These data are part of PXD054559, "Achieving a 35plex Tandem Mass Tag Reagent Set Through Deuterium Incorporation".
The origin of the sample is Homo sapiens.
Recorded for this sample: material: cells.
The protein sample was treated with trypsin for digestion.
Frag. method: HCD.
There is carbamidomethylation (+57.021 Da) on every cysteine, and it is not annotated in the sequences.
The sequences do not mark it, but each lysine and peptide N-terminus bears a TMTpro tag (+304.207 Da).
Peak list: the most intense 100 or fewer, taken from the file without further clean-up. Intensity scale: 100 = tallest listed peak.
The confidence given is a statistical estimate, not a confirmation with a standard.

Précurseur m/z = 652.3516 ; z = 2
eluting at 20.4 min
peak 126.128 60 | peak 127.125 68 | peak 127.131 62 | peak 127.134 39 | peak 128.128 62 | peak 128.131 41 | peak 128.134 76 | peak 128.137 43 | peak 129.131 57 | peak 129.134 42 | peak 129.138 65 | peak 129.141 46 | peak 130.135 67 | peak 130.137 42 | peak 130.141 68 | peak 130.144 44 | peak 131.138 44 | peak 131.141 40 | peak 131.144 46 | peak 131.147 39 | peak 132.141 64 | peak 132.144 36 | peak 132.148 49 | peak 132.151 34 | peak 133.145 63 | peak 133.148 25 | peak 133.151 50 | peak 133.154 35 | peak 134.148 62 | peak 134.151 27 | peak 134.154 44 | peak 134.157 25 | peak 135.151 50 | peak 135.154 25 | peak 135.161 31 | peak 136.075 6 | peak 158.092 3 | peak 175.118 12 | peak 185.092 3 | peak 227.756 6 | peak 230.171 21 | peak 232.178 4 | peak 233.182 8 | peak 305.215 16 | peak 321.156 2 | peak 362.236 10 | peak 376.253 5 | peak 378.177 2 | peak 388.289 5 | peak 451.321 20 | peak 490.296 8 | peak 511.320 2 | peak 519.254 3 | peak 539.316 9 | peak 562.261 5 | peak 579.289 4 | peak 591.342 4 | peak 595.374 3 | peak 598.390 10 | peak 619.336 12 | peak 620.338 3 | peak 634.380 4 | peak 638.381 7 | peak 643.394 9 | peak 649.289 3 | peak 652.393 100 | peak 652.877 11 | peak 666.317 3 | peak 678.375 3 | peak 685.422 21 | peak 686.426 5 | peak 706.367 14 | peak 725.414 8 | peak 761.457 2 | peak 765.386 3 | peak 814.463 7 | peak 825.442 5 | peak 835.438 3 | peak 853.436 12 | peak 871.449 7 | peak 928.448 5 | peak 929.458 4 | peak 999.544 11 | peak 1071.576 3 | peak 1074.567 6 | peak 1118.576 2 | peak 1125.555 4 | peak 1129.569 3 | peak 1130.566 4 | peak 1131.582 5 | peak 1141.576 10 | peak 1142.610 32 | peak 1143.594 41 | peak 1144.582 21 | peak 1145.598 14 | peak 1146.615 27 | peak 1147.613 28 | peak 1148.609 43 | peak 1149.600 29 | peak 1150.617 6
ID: AYVSPSGYR, 0.99
Mods: only the fixed ones | Explained intensity: 75% | Source protein: Rab GTPase-binding effector protein 1 (RABEP1, Q15276) | Neutral mass: 1302.689 Da
Fragment annotation: tag reporter 126.128 | tag reporter 127.125 | tag reporter 127.131 | tag reporter 127.134 | tag reporter 128.128 | tag reporter 128.131 | tag reporter 128.134 | tag reporter 128.137 | tag reporter 129.131 | tag reporter 129.134 | tag reporter 129.138 | tag reporter 129.141 | tag reporter 130.135 | tag reporter 130.137 | tag reporter 130.141 | tag reporter 130.144 | tag reporter 131.138 | tag reporter 131.141 | tag reporter 131.144 | tag reporter 131.147 | tag reporter 132.141 | tag reporter 132.144 | tag reporter 132.148 | tag reporter 132.151 | tag reporter 133.145 | tag reporter 133.148 | tag reporter 133.151 | tag reporter 133.154 | tag reporter 134.148 | tag reporter 134.151 | tag reporter 134.154 | tag reporter 134.157 | tag reporter 135.151 | tag reporter 135.154 | tag reporter 135.161 | imm Y 136.075 | y(1)-NH3+ 158.092 | y(1)+ 175.118 | tag ion 305.215 | y(2)-NH3+ 321.156 | b(1)+ 376.253 | y(3)-NH3+ 378.177 | a(2)+ 511.320 | b(2)+ 539.316 | y(5)-NH3+ 562.261 | y(5)+ 579.289 | b(3)+ 638.381 | y(6)-NH3+ 649.289 | y(6)+ 666.317 | b(4)+ 725.414 | y(7)+ 765.386 | y(8)+ 928.448 | y(8)+ isotope 929.458 | b(8)+ 1129.569 | b(8)+ isotope 1130.566